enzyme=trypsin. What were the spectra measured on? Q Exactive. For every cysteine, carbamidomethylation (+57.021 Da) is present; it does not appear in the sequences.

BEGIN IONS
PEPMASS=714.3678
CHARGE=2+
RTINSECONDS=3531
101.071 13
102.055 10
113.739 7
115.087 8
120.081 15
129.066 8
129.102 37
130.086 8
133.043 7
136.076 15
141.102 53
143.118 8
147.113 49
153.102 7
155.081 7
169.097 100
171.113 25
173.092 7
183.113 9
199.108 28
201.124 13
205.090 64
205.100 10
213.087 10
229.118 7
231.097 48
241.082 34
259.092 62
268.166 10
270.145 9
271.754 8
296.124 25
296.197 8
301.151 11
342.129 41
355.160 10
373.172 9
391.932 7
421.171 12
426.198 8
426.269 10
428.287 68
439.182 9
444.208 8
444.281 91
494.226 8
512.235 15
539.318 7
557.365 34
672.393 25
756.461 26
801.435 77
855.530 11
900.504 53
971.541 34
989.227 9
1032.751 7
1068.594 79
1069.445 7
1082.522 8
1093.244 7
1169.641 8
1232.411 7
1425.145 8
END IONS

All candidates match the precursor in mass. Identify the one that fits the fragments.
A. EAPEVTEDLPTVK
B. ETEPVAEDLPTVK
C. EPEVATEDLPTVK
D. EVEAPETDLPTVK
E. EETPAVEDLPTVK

Option: E; peptide: EETPAVEDLPTVK.

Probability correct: 0.99
Marked peaks:
a1	102.06
y1-H2O	129.10
y1-NH3	130.09
internal-PA-CO	141.10
internal-AV-CO	143.12
y1	147.11
internal-PA	169.10
internal-AV	171.11
internal-TV-H2O	183.11
internal-TP	199.11
internal-TV	201.12
internal-VE	229.12
a2	231.10
b2-H2O	241.08
b2	259.09
internal-PAV	268.17
internal-TPA	270.15
b3-H2O	342.13
y4-H2O	426.27
b4-H2O	439.18
y4	444.28
internal-PAVED	512.24
y5	557.37
y6	672.39
y7	801.44
y8	900.50
y9	971.54
y10	1068.59
y11	1169.64